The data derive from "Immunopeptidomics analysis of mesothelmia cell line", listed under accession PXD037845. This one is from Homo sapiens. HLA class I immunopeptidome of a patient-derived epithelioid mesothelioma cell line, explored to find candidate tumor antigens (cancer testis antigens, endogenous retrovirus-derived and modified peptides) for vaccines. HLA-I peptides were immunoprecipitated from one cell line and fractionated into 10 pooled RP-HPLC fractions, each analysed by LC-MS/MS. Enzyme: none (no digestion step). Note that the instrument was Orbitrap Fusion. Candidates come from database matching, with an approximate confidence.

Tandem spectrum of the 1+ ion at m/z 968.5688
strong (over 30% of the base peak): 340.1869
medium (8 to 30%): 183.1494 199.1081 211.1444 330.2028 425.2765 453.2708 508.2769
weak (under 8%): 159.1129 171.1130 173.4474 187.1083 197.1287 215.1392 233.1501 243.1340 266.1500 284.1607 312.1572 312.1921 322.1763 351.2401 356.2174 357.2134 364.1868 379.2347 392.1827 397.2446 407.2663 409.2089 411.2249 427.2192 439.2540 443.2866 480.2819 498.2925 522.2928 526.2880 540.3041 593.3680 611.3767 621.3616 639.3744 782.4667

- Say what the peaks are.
  y2 233.15, y3 330.20, y4 443.29, y7 782.47, b2 187.11, b3 284.16, b4 397.24, b5 526.29, b6 639.37, y2-H2O 215.14, y3-H2O 312.19, y4-H2O 425.28, b4-H2O 379.23, b5-H2O 508.28, b6-H2O 621.36, a2 159.11, a5 498.29, a6 611.38, PIE-H2O internal 322.18, PIE internal 340.19, IEI internal 356.22, VPIE internal 439.25, PIEI internal 453.27

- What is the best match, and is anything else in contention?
  SVPIEIPTI
Estimated confidence: 99%
Could also be: none

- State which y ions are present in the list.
  y2, y3, y4 and y7.

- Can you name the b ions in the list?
  b2, b3, b4, b5 and b6.

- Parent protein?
  Large ribosomal subunit protein mL65 (MRPS30, Q9NP92), residues 256 to 264.

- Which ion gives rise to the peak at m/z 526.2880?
  Peak at m/z 526.2880, assigned b5: the first 5 residues (SVPIE), charge 1+.